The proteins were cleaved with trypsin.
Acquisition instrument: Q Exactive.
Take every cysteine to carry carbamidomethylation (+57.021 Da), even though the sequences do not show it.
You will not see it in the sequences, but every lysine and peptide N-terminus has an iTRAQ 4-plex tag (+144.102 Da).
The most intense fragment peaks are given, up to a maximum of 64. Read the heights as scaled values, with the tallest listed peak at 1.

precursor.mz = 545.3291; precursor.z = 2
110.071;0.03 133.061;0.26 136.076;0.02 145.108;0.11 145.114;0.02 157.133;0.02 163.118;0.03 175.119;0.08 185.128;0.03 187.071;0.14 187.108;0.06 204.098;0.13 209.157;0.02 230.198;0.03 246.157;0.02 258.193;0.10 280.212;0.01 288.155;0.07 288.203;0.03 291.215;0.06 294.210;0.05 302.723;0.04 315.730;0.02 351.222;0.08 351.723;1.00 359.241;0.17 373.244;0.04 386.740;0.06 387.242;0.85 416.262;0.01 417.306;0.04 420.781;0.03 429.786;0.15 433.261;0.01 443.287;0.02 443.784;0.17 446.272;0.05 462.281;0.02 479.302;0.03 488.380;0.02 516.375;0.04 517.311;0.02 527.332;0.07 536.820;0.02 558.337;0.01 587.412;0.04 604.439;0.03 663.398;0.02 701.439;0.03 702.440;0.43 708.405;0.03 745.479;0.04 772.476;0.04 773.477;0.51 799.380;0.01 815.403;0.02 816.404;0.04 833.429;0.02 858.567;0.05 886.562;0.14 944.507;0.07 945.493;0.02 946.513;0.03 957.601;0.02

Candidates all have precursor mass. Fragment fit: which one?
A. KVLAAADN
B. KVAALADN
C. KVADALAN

Option: C; peptide: KVADALAN. The matched b and y ions number 5 for A, 6 for B and 13 for C.

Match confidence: near certain, 99%
Fragment ions: 133.061 is y1+, 204.098 is y2+, 417.306 is b1+, 516.375 is b2+, 587.412 is b3+, 702.440 is b4+, 351.723 is b4++, 773.477 is b5+, 387.242 is b5++, 886.562 is b6+, 443.784 is b6++, 957.601 is b7+, 479.302 is b7++, 187.071 is y2-NH3+, 488.380 is a2+, 745.479 is a5+, 858.567 is a6+, 536.820 is parent-NH3++, 157.133 is int. AL-CO, 185.128 is int. AL, 145.108 is cleaved tag